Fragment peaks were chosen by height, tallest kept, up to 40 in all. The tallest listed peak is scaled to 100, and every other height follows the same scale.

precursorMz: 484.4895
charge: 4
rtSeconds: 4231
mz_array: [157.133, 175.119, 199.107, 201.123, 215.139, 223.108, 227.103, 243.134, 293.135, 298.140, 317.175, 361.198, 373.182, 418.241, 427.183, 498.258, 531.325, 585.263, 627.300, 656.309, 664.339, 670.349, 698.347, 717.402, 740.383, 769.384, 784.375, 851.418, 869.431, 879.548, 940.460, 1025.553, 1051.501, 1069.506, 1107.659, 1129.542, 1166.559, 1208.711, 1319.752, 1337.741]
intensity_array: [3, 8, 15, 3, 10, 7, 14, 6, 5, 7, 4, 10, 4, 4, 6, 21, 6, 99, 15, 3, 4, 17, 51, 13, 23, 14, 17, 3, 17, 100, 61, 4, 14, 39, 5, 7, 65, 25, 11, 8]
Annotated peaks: 175.119 y1 +R, 361.198 y2 +W, 498.258 y3 +H, 627.300 y4 +E, 740.383 y5 +L, 869.431 y6 +E, 940.460 y7 +A, 1069.506 y8 +E, 1166.559 y9 +P, 373.182 b3 +SER, 585.263 b5 +PD, 293.135 b5++, 698.347 b6 +I, 769.384 b7 +A, 851.418 y6-H2O, 1051.501 y8-H2O, 670.349 a6, 199.107 internal-PE-CO, 215.139 internal-EL-CO, 227.103 internal-PE, 243.134 internal-EL, 298.140 internal-APE, 427.183 internal-PEAE
Proposed sequence: SERPDIAPEAELEHWR
Match confidence: near certain
PTMs: none | Elemental formula: C84H127N25O28 | Calculated monoisotopic mass: 1933.9282 Da | Cleavages seen: 12 of 15 | Observed mass: 1933.929 Da

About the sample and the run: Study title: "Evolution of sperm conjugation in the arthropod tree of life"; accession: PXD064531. The sample: organism: Cuerna striata; material: spermatostyles (pooled from several males); extract: SDS-PAGE gel slice, in-gel tryptic digest; fraction: gel slice 2. Cleaved with trypsin. MS used: Orbitrap Fusion Lumos.